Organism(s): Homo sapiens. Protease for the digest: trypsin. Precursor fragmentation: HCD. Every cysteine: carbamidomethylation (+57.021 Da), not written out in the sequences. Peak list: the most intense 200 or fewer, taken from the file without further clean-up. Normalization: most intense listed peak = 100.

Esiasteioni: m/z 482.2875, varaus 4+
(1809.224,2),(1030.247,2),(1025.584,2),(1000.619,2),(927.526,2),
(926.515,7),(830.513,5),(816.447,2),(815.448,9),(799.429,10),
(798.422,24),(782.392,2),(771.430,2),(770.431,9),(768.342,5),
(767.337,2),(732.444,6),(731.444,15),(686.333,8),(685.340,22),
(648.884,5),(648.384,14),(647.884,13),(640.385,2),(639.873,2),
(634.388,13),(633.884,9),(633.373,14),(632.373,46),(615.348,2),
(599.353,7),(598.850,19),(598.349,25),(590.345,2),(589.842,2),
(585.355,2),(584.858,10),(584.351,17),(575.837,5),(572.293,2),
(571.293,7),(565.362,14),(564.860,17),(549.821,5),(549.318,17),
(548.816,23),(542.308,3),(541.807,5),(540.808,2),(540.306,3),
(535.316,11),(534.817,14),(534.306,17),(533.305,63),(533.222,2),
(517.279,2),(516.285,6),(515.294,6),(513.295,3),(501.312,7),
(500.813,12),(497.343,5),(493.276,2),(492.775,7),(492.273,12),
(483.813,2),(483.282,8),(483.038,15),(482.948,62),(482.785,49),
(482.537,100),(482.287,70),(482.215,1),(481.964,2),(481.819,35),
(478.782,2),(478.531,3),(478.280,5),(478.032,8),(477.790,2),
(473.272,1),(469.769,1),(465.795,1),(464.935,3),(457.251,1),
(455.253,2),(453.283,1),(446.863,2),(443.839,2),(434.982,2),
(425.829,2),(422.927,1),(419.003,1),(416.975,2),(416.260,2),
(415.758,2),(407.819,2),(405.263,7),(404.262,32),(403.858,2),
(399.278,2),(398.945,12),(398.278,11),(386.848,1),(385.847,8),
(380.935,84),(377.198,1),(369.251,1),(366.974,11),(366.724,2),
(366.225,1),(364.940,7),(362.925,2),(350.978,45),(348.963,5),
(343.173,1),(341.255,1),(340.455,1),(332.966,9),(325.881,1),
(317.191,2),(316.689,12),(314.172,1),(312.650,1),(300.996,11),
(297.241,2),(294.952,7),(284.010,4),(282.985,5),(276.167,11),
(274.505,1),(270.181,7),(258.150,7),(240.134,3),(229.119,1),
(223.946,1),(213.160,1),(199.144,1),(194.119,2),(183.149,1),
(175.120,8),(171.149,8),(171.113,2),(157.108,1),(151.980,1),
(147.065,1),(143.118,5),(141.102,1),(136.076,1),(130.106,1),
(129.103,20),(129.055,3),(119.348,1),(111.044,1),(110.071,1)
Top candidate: VRNSNNLKGIVVVEKTR, probability 0.99
Mass error: +2.0 ppm; Matched intensity: 61%; Organism: Homo sapiens
Fragment annotation:
143.118	internal GI-CO
157.108	y1-H2O
171.113	internal GI
171.149	internal VV-CO
175.120	y1
194.119	y3-NH3++
199.144	internal VV
213.160	internal IV
229.119	internal VE
258.150	y4-H2O++
270.181	internal GIV
276.167	y2
316.689	y5++
317.191	y5++ M+1
343.173	b6++
366.225	y6++
369.251	internal GIVV
398.278	internal KGIV
399.278	internal KGIV M+1
404.262	y3
405.263	y3 M+1
415.758	y7++
455.253	b8-NH3++
457.251	b4
478.032	precursor-NH3++++
478.280	precursor-NH3++++ M+1
478.531	precursor-NH3++++ M+2
478.782	precursor-NH3++++ M+3
482.287	precursor++++
482.537	precursor++++ M+1
482.785	precursor++++ M+2
483.038	precursor++++ M+3
492.273	b9++
492.775	b9++ M+1
493.276	b9++ M+2
500.813	y9++
501.312	y9++ M+1
515.294	y4-H2O
533.305	y4
534.306	y4 M+1
540.306	b10-NH3++
540.808	b10-NH3++ M+1
548.816	b10++
549.318	b10++ M+1
549.821	b10++ M+2
564.860	y10++
565.362	y10++ M+1
571.293	b5
572.293	b5 M+1
589.842	b11-NH3++
590.345	b11-NH3++ M+1
598.349	b11++
598.850	b11++ M+1
599.353	b11++ M+2
615.348	y5-NH3
632.373	y5
633.373	y5 M+1
647.884	b12++
648.384	b12++ M+1
648.884	b12++ M+2
685.340	b6
731.444	y6
732.444	y6 M+1
770.431	a7
771.430	a7 M+1
798.422	b7
799.429	b7 M+1
830.513	y7
926.515	b8
927.526	b8 M+1
1000.619	y9